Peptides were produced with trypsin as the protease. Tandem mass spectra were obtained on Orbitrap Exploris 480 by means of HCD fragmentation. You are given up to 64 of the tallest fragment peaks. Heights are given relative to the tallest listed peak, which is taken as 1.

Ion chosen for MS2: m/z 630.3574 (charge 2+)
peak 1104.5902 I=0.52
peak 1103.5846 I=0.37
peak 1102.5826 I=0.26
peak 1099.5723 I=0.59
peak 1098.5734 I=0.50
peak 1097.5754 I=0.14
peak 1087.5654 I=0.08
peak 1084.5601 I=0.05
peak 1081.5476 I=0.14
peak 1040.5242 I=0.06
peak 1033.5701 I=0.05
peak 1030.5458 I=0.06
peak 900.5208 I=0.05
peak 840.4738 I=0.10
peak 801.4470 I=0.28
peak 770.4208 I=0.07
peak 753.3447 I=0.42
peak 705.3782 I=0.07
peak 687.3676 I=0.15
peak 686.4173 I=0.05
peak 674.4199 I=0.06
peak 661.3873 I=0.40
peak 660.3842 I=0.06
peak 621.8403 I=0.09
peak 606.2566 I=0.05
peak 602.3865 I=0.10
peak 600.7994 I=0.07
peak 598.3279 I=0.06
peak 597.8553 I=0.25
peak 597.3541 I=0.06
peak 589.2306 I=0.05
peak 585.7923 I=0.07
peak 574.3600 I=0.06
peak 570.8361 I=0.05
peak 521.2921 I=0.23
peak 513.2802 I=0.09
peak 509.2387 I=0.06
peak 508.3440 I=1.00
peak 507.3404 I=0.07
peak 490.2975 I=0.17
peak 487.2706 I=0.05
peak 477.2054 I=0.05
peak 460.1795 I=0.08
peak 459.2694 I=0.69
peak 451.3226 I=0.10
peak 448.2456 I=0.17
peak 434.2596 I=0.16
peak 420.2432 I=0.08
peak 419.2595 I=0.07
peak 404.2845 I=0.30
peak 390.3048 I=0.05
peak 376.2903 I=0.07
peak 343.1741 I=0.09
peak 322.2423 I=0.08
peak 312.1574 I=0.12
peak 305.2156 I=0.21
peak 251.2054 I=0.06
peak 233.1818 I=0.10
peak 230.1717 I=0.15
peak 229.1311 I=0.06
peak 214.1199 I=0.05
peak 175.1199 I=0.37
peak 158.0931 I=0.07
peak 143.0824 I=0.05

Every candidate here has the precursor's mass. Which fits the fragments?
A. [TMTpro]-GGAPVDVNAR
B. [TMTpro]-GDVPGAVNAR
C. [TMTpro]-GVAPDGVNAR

A

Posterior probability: 0.99
Peaks accounted for: 158.09 [y1-NH3], 175.12 [y1], 229.13 [y2-NH3], 305.22 [tag ion], 343.17 [y3-NH3], 419.26 [b2], 459.27 [y4], 490.30 [b3], 621.84 [parent-NH3++], 686.42 [b5], 770.42 [y7], 801.45 [b6], 900.52 [b7]